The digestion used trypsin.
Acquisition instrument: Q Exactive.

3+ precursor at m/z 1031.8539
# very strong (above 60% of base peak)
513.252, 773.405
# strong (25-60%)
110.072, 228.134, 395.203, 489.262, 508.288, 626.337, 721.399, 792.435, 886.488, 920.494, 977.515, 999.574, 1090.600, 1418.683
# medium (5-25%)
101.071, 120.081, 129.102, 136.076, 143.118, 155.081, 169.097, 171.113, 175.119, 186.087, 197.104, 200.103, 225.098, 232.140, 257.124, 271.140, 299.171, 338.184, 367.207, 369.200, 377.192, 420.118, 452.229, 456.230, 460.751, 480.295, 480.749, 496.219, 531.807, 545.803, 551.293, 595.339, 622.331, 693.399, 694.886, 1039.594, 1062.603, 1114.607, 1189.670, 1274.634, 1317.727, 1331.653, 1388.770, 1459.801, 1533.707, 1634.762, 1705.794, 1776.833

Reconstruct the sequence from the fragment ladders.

Precursor neutral mass is 3092.540 Da (m/z 1031.8539, charge state 3+).

Series: y; read from: C-terminus; start: water plus a proton (19.018):
y1 175.119: +156.101 = R
y2 232.140: +57.021 = G
y3 369.200: +137.060 = H
y4 456.230: +87.030 = S
y5 513.252: +57.022 = G
y6 626.337: +113.085 = L/I
y7 773.405: +147.068 = F
y8 886.488: +113.083 = L/I
y9 999.574: +113.086 = L/I
y10 1114.607: +115.033 = D
y11 1274.634: +160.027 = C(+57.02)
y12 1331.653: +57.019 = G
y13 1418.683: +87.030 = S
y14 1533.707: +115.024 = D
y15 1634.762: +101.055 = T
y16 1705.794: +71.032 = A
y17 1776.833: +71.039 = A
The whole peptide (MH+) lies 1316.71 above the last y ion, matching a gap of unknown composition

b series, N-terminal end first, starting from the mass of a proton (1.007):
b2 171.113: +170.106 = maybe A + V, or G + L/I; order not shown
b4 395.203: +224.090 = maybe H + S; order not shown
b5 508.288: +113.085 = L/I
b6 622.331: +114.043 = N
b7 721.399: +99.068 = V
b8 792.435: +71.036 = A
b9 920.494: +128.059 = Q
b10 977.515: +57.021 = G
b11 1090.600: +113.085 = L/I
b12 1189.670: +99.070 = V
b13 1317.727: +128.057 = Q
b14 1388.770: +71.043 = A
b15 1459.801: +71.031 = A

Combined: {170.106}{224.090}LNVAQGLVQAATDSGC[+57.0215]DLLFLGSHGR. These steps give only the mass of each gap. Leu and Ile weigh the same, so both are written L.

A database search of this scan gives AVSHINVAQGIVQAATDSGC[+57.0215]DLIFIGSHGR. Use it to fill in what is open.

- AV: calculated 170.106, observed 170.106
- SH: calculated 224.091, observed 224.090
Calculated mass 3092.546 Da; observed 3092.540 Da.

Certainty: almost certain, 99%
Peak assignments:
| m/z | ion |
|---|---|
| 101.071 | immonium Q |
| 110.072 | immonium H |
| 120.081 | immonium F |
| 143.118 | a2 |
| 171.113 | b2 |
| 175.119 | y1 |
| 186.087 | internal-QG |
| 197.104 | internal-SH-28 |
| 200.103 | internal-AQ |
| 225.098 | internal-SH |
| 228.134 | internal-IN |
| 232.140 | y2 |
| 257.124 | internal-AQG |
| 271.140 | internal-QAA |
| 299.171 | internal-VAQ |
| 338.184 | internal-SHI |
| 367.207 | a4 |
| 369.200 | y3 |
| 377.192 | b4-18 |
| 395.203 | b4 |
| 420.118 | internal-DSGC[+57.0215] |
| 456.230 | y4 |
| 460.751 | b9(2+) |
| 480.295 | a5 |
| 480.749 | b10-17(2+) |
| 489.262 | b10(2+) |
| 508.288 | b5 |
| 513.252 | y5 |
| 545.803 | b11(2+) |
| 595.339 | b12(2+) |
| 622.331 | b6 |
| 626.337 | y6 |
| 693.399 | a7 |
| 694.886 | b14(2+) |
| 721.399 | b7 |
| 773.405 | y7 |
| 792.435 | b8 |
| 886.488 | y8 |
| 920.494 | b9 |
| 977.515 | b10 |
| 999.574 | y9 |
| 1062.603 | a11 |
| 1090.600 | b11 |
| 1114.607 | y10 |
| 1189.670 | b12 |
| 1274.634 | y11 |
| 1317.727 | b13 |
| 1331.653 | y12 |
| 1388.770 | b14 |
| 1418.683 | y13 |
| 1459.801 | b15 |
| 1533.707 | y14 |
| 1634.762 | y15 |
| 1705.794 | y16 |
| 1776.833 | y17 |